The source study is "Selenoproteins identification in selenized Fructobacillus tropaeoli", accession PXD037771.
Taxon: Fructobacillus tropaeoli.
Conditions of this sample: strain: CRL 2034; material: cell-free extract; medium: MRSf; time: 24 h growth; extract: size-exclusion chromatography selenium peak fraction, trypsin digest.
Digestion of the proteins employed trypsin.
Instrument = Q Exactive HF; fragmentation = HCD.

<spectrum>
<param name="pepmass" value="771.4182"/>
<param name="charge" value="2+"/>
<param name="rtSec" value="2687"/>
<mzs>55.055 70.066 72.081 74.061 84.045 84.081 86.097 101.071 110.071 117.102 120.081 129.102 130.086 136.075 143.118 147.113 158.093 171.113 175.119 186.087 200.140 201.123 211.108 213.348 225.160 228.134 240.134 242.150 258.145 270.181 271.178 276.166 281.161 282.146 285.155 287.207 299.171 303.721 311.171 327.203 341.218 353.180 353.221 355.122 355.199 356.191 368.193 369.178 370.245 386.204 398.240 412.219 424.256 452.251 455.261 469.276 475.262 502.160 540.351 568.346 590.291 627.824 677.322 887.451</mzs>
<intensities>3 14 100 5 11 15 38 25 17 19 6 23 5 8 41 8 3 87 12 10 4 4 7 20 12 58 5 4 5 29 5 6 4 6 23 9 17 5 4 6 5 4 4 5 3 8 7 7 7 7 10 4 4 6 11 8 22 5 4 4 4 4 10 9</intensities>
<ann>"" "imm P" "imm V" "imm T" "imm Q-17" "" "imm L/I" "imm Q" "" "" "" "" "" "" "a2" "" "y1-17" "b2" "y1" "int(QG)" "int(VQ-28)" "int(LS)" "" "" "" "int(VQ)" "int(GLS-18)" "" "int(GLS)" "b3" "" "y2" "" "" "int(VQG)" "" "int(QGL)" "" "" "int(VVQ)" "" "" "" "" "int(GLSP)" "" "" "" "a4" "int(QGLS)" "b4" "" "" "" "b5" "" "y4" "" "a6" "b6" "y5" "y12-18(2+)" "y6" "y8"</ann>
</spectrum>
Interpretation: AVVQGLSPLSDQATR [99%]
Mods: none | Elemental formula: C65H112N20O23 | Theoretical neutral mass: 1540.8209 Da | Bond coverage: 11 of 14 | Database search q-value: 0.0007 | Protein match: Exopolysaccharide export protein/domain GumC/Wzc1 (GumC) (R53137_KAKDMLNK_00104, A0ABN9YNG7) | Residues: 1134-1148 | Taxon: Fructobacillus tropaeoli | Precursor neutral mass: 1540.822 Da | Peptide ends: one end was not made by the enzyme